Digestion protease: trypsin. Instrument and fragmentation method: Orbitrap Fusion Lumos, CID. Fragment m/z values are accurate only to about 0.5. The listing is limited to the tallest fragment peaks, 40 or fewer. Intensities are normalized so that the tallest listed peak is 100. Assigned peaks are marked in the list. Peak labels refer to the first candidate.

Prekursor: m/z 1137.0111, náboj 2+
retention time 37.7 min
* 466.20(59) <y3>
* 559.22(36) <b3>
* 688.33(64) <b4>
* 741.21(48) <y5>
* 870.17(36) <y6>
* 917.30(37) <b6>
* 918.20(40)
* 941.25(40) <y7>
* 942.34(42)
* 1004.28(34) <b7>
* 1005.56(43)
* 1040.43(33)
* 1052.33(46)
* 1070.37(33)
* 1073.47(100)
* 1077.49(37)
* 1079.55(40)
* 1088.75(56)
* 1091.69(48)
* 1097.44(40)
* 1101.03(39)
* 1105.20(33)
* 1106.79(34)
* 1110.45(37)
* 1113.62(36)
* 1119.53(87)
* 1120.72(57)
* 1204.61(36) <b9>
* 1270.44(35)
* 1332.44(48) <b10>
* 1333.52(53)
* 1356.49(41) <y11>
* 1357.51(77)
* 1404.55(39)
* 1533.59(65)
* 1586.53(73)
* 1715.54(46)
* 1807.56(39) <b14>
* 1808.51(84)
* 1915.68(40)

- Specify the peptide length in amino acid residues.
  It has 17 residues.

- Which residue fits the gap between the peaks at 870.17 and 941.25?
  The observed gap, 71.08, agrees with the residue mass of alanine (A), 71.04.

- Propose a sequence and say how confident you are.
  (tmt)-EAEETQSSLQAEC(cam)DQYR
Probability correct: 0.99

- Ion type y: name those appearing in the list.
  y3, y5, y6, y7 and y11.